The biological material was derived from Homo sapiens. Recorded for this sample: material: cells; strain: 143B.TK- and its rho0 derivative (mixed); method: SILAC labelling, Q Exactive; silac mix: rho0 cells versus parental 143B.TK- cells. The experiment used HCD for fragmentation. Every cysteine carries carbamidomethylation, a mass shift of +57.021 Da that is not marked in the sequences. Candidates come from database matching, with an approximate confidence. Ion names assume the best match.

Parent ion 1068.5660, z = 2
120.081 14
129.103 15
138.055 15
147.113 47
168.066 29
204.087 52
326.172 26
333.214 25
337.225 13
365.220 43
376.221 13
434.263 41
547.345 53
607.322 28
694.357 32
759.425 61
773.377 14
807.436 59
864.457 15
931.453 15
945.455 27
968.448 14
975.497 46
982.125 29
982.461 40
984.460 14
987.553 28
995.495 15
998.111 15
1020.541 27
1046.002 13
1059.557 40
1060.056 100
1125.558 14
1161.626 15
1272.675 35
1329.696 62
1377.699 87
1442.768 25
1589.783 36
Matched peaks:
- 147.113: y1 +K
- 333.214: y3 +SV
- 434.263: y4 +T
- 547.345: y5 +L
- 759.425: y7 +PD
- 975.497: y9 +SE
- 1272.675: y12 +PSI
- 1329.696: y13 +G
- 1442.768: y14 +L
- 365.220: b4
- 607.322: b7 +NGA
- 694.357: b8 +S
- 807.436: b9 +L
- 864.457: b10 +G
- 1161.626: b13 +PSI
- 1377.699: b15 +SE
- 1589.783: b17 +PD
- 129.103: y1-H2O
- 337.225: a4
- 1059.557: precursor-H2O 2+
- 1060.056: precursor-NH3 2+
- 326.172: internal PDL
Rank 1: PPAVNGASLGPSISEPDLTSVK
Est. probability: 0.99
Modifications: none | Molecular formula: C93H154N24O33 | Theoretical neutral mass: 2135.1110 Da | Error: +3.0 ppm | Intensity explained: 70% | Protein's organism: Homo sapiens | Neutral mass: 2135.117 Da | Order not shown by the fragments: P1-V4, N5-A7, P11-I13, S14-E15, P16-D17, S20-V21